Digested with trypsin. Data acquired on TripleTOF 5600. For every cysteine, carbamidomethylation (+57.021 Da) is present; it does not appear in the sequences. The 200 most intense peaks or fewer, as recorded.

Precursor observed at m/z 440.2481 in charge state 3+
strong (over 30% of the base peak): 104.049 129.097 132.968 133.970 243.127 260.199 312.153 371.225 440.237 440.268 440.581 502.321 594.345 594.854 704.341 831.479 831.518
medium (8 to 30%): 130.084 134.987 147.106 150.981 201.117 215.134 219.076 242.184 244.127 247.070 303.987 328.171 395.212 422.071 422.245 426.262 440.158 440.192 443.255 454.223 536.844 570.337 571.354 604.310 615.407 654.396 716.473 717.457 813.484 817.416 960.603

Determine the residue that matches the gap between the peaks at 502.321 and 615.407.
Observed 113.086, residue mass 113.084, matched to leucine or isoleucine (L/I).

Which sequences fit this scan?
1. MDIKDTLLELK [99%]

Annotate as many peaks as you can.
y1-NH3+ (130.084) | a2+ (219.076) | y2-H2O+ (242.184) | b2+ (247.070) | y2+ (260.199) | y3-H2O+ (371.225) | y4+ (502.321) | y9++ (536.844) | y10++ (594.345) | y5+ (615.407) | b6+ (704.341) | y7-H2O+ (813.484) | b7+ (817.416) | y7+ (831.479)

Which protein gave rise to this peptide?
Vomeromodulin (Bpifb9a, Q80XI7), residues 249 to 259 (shared; other genes: 1).